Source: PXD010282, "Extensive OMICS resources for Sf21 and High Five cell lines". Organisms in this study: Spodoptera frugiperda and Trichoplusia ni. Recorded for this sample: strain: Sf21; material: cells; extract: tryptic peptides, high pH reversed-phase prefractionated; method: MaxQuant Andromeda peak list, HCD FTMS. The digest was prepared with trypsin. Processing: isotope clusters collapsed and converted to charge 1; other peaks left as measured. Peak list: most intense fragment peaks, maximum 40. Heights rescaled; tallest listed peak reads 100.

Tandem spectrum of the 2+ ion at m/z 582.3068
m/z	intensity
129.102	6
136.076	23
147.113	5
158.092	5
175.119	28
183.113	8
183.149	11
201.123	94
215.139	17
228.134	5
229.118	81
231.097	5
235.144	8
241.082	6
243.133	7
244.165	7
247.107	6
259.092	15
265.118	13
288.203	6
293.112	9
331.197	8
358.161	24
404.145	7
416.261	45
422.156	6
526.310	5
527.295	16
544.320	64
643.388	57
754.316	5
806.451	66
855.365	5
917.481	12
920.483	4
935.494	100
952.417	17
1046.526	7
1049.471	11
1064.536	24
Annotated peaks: y1 175.119 | y2 288.203 | y4 416.261 | y5 544.320 | y6 643.388 | y7 806.451 | y8 935.494 | y9 1064.536 | b2 229.118 | b3 358.161 | y1-NH3 158.092 | y5-NH3 527.295 | y8-H2O 917.481 | y9-H2O 1046.526 | a2 201.123 | internal-VQ 228.134 | internal-EE-CO 231.097 | internal-EE-H2O 241.082 | internal-EE 259.092 | internal-EY-CO 265.118 | internal-EY 293.112 | internal-EEY-H2O 404.145 | internal-EEY 422.156 | immonium Y 136.076
Assignment: VEEYVQGAIR
Est. probability: 0.99
Mods: none
Theoretical neutral mass: 1162.5982 Da
Precursor mass error: +0.7 ppm
Explained intensity: 85%
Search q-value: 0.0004
Residues whose order the peaks leave open: G7-A8